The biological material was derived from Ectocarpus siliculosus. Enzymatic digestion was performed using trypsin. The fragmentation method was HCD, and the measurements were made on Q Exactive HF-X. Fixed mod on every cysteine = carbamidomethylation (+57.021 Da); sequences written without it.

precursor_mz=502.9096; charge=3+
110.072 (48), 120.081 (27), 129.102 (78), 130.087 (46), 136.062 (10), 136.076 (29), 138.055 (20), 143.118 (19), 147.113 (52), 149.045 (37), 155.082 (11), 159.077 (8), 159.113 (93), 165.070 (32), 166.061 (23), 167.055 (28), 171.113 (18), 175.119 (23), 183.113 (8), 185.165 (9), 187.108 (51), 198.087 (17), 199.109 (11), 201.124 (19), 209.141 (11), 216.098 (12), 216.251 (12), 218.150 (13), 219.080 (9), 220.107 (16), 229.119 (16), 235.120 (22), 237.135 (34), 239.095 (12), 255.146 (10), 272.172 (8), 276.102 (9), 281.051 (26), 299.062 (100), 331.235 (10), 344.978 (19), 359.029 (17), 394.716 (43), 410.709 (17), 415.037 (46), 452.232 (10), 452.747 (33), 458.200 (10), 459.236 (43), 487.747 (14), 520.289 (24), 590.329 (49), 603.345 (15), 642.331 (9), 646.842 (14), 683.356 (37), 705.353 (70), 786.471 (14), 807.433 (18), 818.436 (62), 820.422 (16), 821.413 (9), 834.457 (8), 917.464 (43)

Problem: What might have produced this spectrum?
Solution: M(ox)QGSAVPHYFTPR
Probability correct: 0.99

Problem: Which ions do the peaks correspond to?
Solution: 110.07 is H immonium; 120.08 is F immonium; 136.08 is Y immonium; 175.12 is y(1); 255.15 is y(2)-NH3; 272.17 is y(2); 276.10 is b(2); 410.71 is y(6)++; 459.24 is y(7)++; 520.29 is y(4); 683.36 is y(5); 917.46 is y(7)

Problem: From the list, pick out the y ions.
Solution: y1, y2, y4, y5, y6 and y7.